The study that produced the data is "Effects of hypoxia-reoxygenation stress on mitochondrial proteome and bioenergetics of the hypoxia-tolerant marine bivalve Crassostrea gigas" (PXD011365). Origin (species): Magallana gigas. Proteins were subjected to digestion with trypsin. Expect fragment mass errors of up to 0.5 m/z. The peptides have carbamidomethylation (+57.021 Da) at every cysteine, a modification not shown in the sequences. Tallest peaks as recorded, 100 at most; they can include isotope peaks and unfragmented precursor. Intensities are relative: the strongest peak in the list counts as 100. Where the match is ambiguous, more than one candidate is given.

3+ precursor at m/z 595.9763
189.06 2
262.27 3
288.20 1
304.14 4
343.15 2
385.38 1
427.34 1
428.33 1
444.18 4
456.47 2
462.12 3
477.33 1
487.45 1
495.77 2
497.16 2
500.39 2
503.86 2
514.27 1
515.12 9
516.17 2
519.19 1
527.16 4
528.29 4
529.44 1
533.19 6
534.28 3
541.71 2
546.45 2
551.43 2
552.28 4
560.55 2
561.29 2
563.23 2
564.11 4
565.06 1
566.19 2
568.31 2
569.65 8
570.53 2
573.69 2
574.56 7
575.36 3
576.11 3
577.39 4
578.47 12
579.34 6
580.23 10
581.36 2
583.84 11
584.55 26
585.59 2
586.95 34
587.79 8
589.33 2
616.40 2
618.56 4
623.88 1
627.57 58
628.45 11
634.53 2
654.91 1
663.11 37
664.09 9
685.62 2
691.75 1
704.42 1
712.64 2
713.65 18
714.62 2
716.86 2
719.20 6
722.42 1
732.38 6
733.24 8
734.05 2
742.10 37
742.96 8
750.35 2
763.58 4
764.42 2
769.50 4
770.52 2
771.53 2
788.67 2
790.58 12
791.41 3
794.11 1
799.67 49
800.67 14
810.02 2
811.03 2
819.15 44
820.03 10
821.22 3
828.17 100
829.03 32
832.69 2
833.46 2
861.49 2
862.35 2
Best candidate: MGDGTAPGTTQGPLINKK
Certainty: near certain
Other candidates: none
Formula: C75H128N22O26S; Calculated mass: 1784.9091 Da; Precursor mass error: -1.1 ppm; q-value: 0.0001; Residues the ladder does not order: P7-Q11, G12-K18
Ions assigned: y17++ at 828.17; y12++ at 627.57; y16++ at 799.67; y17-H2O++ at 819.15; y13++ at 663.11; y15++ at 742.10; y14++ at 713.65; y16-H2O++ at 790.58; b6-H2O at 515.12; b6 at 533.19; b3 at 304.14; b5-H2O at 444.18; y7 at 769.50; b5 at 462.12; b6-H2O isotope at 516.17; b4-H2O at 343.15; y7 isotope at 770.52